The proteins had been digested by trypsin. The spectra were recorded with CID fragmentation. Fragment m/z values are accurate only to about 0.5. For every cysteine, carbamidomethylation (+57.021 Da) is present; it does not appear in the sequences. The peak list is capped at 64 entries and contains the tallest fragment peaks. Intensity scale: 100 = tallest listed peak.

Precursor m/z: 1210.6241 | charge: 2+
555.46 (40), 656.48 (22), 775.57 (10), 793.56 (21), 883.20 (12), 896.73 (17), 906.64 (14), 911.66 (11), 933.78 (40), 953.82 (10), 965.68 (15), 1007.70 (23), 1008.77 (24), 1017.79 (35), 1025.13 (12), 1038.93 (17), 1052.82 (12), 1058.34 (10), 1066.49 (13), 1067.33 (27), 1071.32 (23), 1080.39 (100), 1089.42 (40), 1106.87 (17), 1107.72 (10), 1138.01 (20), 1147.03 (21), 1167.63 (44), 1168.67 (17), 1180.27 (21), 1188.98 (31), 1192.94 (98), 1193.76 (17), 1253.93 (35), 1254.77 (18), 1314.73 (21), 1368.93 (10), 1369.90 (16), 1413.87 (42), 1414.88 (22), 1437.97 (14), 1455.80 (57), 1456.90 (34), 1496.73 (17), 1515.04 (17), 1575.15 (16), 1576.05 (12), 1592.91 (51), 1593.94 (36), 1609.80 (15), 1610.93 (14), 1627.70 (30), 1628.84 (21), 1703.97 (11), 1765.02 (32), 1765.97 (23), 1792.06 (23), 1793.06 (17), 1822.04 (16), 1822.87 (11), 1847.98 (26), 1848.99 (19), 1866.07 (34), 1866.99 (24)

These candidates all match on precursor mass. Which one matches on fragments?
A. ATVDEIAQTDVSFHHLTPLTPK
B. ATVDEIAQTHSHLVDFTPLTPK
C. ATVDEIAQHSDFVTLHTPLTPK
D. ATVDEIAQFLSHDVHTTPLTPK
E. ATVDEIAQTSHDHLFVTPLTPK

C, ATVDEIAQHSDFVTLHTPLTPK. Totals of matched b and y ions: 15 for A, 14 for B, 27 for C, 13 for D and 13 for E.

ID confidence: confident
Assigned peaks: 555.46 = y5, 656.48 = y6, 793.56 = y7, 906.64 = y8, 1007.70 = y9, 1106.87 = y10, 1253.93 = y11, 1368.93 = y12, 1455.80 = y13, 1592.91 = y14, 1792.06 = y16, 896.73 = y16++, 1017.79 = y18++, 965.68 = b9, 1052.82 = b10, 1167.63 = b11, 1314.73 = b12, 1413.87 = b13, 1627.70 = b15, 1765.02 = b16, 883.20 = b16++, 1866.07 = b17, 933.78 = b17++, 1089.42 = b20++, 775.57 = y7-H2O, 1437.97 = y13-H2O, 1703.97 = y15-NH3, 1496.73 = b14-H2O, 1609.80 = b15-H2O, 1847.98 = b17-H2O, 1107.72 = y10 M+1, 1168.67 = b11 M+1, 1254.77 = y11 M+1, 1414.88 = b13 M+1, 1456.90 = y13 M+1, 1593.94 = y14 M+1, 1610.93 = b15-H2O M+1, 1628.84 = b15 M+1, 1765.97 = b16 M+1, 1793.06 = y16 M+1, 1866.99 = b17 M+1